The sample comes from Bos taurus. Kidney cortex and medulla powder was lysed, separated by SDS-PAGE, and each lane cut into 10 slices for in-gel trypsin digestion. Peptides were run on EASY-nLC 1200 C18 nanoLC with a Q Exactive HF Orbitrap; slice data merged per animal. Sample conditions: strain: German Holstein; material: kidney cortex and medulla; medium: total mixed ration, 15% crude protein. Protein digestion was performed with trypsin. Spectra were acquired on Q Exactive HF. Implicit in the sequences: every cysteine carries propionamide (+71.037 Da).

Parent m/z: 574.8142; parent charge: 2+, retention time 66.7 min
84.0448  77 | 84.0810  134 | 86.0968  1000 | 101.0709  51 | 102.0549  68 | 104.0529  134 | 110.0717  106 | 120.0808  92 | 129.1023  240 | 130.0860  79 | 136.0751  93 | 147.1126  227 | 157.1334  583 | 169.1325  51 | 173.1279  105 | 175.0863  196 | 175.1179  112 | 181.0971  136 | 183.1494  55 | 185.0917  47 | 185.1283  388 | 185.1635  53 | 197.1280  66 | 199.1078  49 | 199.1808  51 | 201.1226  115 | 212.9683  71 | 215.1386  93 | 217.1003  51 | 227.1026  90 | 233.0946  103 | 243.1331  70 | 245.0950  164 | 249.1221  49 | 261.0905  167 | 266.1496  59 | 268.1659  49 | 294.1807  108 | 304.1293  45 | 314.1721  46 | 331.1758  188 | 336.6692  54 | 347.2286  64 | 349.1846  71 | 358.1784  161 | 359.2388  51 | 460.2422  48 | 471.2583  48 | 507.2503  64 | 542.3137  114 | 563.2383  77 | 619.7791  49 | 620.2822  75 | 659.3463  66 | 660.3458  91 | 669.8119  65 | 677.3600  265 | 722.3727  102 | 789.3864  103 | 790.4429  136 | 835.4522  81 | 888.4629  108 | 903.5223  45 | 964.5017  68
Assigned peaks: 147.11 = y1 +K, 347.23 = y3 +SL, 722.37 = y6 +N(deam)M(ox)I, 835.45 = y7 +L, 964.50 = y8 +E, 185.13 = b2 +AL, 314.17 = b3 +E, 129.10 = y1-H2O, 130.09 = y1-NH3, 157.13 = a2, 84.04 = immonium E-H2O, 84.08 = immonium K-NH3, 86.10 = immonium L/I, 102.05 = immonium E, 104.05 = immonium M
Candidates:
* ALELN(deam)M(ox)ISLK (confidence 95%)
Calculated mass: 1147.6159 Da
Error: -1.8 ppm
Matched intensity: 43%
Bonds covered: 5 of 9
Taxon: Bos taurus
Measured neutral mass: 1147.614 Da
Stretches of unproven order: A1-L2, N5-I7, S8-L9